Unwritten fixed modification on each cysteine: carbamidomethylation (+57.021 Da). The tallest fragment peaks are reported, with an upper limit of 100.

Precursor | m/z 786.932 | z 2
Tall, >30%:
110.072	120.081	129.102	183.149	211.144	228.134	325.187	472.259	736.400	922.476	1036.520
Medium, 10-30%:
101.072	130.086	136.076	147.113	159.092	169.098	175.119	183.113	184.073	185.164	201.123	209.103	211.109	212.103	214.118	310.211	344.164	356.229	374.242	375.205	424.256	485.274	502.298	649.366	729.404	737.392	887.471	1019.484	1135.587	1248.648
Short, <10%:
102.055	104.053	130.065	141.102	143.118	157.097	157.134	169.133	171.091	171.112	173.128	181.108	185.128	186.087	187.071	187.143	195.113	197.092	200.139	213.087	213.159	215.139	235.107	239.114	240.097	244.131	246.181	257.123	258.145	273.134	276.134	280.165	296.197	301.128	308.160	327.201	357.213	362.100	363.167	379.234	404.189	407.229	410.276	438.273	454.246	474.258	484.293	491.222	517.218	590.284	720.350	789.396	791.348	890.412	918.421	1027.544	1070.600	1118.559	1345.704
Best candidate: INPLVNWSFQQVK - 99%
Share of listed intensity explained: 43%; Cleavages seen: 11 of 12; Organism: Neurospora crassa; Residues whose order the peaks leave open: I1-N2
Assignments:
147.113	y1
246.181	y2
374.242	y3
502.298	y4
649.366	y5
736.400	y6
922.476	y7
1036.520	y8
1135.587	y9
228.134	b2
325.187	b3
438.273	b4
129.102	y1-H2O
130.086	y1-NH3
356.229	y3-H2O
357.213	y3-NH3
485.274	y4-NH3
1019.484	y8-NH3
1118.559	y9-NH3
211.109	b2-NH3
308.160	b3-NH3
200.139	a2
410.276	a4
310.211	internal PLV
327.201	internal LVN
363.167	internal SFQ
424.256	internal NPLV
491.222	internal SFQQ
101.072	imm(Q)
120.081	imm(F)
159.092	imm(W)

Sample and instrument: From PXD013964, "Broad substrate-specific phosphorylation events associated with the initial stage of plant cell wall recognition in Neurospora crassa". The biological source of the sample is Neurospora crassa. The sample: strain: FGSC 2489; genotype: wild type; medium: Vogel's salts, pre-grown on 2% sucrose; treatment: glucomannodextrins; dose: 2 mM; time: 2 minute. Digestion protease: trypsin. The mass spectrometer was Q Exactive.